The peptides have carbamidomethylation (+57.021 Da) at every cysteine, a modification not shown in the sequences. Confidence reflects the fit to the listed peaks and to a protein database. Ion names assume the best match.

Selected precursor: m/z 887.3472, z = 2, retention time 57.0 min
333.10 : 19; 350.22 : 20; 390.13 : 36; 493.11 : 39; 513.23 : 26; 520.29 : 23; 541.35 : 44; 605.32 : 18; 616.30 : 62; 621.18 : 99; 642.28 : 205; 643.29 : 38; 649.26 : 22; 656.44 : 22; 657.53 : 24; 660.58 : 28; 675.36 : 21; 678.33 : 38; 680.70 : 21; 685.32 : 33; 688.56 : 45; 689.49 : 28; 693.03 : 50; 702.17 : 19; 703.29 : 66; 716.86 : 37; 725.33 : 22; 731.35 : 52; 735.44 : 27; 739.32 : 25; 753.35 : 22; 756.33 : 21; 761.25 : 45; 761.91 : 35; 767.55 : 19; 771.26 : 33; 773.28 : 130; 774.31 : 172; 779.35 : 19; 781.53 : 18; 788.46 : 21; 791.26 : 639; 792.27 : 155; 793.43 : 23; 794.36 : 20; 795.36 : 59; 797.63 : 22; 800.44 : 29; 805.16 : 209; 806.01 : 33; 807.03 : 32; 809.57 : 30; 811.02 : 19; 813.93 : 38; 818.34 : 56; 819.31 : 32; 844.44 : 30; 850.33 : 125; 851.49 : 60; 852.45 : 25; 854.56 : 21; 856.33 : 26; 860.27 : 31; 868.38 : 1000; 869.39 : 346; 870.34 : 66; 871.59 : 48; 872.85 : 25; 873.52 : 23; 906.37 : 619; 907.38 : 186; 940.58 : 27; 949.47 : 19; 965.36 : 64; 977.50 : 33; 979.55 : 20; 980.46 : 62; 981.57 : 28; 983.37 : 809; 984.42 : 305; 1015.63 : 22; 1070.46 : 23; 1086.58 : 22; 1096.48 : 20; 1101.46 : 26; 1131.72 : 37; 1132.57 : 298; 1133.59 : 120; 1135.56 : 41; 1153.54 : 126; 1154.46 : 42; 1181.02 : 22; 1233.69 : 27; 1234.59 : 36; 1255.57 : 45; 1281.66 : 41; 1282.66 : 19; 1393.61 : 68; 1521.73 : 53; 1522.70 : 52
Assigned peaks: 333.10 (b3), 493.11 (b4), 541.35 (y5), 621.18 (b5), 642.28 (y6), 643.29 (y6 M+1), 678.33 (b6), 753.35 (y7-H2O), 771.26 (y7), 773.28 (b7-H2O), 774.31 (b7-NH3), 791.26 (b7), 792.27 (b7 M+1), 850.33 (y8-H2O), 851.49 (y8-H2O M+1), 868.38 (y8), 869.39 (y8 M+1), 906.37 (b8), 907.38 (b8 M+1), 965.36 (y9-H2O), 983.37 (y9), 984.42 (y9 M+1), 1096.48 (y10), 1132.57 (b10), 1133.59 (b10 M+1), 1135.56 (y11-H2O), 1153.54 (y11), 1154.46 (y11 M+1), 1281.66 (y12), 1282.66 (y12 M+1), 1393.61 (b12), 1521.73 (b14), 1522.70 (b14 M+1)
Proposed peptides:
  TCACQGLDPETCGASF (prob. 0.99)
PTMs: only the fixed ones; Mass error: -0.3 ppm; Explained intensity: 73%; Backbone bonds with an ion: 11 of 15; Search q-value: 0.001; Species: Homo sapiens; Observed mass: 1772.680 Da; Residues the ladder does not order: T1-A3, G13-A14, S15-F16

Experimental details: Sampled organism(s): Homo sapiens. Protease used: trypsin. Acquisition details: instrument LTQ Orbitrap Elite, fragmentation CID. Fragment tolerance: 0.5 m/z.